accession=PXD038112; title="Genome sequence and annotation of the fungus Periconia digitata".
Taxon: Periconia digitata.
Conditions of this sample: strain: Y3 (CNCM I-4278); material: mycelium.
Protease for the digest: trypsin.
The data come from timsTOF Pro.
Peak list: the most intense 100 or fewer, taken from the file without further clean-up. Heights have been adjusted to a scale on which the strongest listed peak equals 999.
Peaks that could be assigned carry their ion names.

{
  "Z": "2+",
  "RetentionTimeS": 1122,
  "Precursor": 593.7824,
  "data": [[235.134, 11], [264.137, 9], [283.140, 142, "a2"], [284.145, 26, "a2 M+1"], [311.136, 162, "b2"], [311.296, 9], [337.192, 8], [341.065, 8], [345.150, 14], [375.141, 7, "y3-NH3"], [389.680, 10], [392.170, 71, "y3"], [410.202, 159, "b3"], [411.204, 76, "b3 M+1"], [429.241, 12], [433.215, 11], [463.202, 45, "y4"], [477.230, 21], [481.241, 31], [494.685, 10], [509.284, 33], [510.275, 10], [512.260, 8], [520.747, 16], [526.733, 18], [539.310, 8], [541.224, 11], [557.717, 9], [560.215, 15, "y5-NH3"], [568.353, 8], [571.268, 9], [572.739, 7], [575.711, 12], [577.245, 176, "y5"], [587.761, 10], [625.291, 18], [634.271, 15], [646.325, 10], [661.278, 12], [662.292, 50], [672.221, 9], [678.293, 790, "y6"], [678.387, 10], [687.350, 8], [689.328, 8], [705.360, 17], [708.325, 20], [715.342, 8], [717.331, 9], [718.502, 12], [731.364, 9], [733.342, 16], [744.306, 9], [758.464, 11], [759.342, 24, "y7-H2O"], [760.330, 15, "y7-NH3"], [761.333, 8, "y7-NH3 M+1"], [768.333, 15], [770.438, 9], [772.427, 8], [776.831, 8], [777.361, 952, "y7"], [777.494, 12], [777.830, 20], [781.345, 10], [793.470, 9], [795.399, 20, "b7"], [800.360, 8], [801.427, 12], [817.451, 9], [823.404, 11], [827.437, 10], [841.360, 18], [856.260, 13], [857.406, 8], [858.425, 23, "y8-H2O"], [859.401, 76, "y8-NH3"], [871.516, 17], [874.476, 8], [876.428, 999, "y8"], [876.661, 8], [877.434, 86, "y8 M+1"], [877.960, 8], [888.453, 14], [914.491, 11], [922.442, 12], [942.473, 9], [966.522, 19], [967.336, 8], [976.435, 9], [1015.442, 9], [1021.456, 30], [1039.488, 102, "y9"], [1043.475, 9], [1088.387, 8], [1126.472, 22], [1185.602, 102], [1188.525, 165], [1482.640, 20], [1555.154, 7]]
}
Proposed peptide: FYVVTNAGC(cam)R 99%
Formula: C52H79N15O15S | Backbone bonds with an ion: 7 of 9 | Protein: Aminomethyltransferase (PDIGIT_LOCUS7318, A0A9W4UDL8) | Species: Periconia digitata